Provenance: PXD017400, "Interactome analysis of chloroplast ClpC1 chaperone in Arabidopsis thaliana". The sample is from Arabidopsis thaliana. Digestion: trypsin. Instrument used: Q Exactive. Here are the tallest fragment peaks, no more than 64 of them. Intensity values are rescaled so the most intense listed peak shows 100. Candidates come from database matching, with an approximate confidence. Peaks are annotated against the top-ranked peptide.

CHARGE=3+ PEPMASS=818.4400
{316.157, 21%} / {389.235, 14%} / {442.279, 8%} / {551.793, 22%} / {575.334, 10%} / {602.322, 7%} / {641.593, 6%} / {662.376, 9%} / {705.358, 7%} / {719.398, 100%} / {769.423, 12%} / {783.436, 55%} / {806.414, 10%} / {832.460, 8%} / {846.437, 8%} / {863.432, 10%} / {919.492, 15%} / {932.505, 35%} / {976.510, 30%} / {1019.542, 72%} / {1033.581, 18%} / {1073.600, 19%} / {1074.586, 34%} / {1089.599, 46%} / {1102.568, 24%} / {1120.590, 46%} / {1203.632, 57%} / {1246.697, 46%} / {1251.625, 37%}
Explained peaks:
316.157,b3
389.235,y3
551.793,y11-H2O²⁺
575.334,y5
662.376,y6
719.398,y7
863.432,b7
932.505,y9
976.510,b8
1019.542,y10
1089.599,b9
1102.568,y11-H2O
1120.590,y11
1251.625,y12
Peptide call: TVDFK[+57.0215]NTLLIMTSNVGSSVIEK - possible, 50%; or [+57.0215]-TVDFKNTLLIMTSNVGSSVIEK - unlikely, 5%; or TVD[+57.0215]FKNTLLIMTSNVGSSVIEK - unlikely, 5%; or another sequence or form - possible, 40%
Positional isomers that this scan does not fully resolve.